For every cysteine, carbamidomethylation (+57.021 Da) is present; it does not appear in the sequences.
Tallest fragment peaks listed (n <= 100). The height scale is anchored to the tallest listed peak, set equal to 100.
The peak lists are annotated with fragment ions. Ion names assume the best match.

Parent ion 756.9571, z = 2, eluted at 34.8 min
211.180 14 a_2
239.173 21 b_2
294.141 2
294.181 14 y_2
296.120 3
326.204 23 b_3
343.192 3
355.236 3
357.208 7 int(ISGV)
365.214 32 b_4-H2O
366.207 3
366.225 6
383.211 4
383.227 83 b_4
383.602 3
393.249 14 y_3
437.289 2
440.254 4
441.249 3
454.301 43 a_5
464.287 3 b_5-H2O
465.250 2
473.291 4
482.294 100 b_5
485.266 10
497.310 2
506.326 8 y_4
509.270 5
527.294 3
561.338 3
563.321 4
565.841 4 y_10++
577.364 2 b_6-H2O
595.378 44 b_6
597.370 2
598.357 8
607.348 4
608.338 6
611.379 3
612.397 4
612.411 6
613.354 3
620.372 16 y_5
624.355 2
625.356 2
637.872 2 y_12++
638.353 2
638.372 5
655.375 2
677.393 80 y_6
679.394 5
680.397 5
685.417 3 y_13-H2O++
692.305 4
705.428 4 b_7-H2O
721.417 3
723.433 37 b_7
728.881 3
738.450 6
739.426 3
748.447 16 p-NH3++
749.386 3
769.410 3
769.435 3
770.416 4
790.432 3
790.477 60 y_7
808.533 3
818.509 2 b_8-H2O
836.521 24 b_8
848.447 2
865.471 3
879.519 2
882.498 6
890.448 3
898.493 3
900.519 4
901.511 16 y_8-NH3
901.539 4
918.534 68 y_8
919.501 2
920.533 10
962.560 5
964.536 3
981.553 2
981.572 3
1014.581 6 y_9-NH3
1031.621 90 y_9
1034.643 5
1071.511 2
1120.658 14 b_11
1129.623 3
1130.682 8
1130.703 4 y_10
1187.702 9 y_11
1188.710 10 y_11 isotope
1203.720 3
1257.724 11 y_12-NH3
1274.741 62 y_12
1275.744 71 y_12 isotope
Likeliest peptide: [Delta:H(2)C(2)]-VISGVLQLGNIVFK
Confidence: very likely, 90%
Theoretical neutral mass: 1511.9076 Da | Error: -5.2 ppm | Explained intensity: 81% | Cleavages seen: 11 of 13 | Protein match: Myosin-9 (MYH9, P35579) | Taxon: Homo sapiens | Observed mass: 1511.900 Da

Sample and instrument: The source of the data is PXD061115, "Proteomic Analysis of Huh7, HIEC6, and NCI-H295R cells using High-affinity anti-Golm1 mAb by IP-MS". Sample species: Homo sapiens. Conditions of this sample: strain: NCI-H295R; treatment: control IgG pull-down; extract: immunoprecipitation. The protein sample was treated with trypsin for digestion. These spectra were measured on Bruker Daltonics timsTOF series.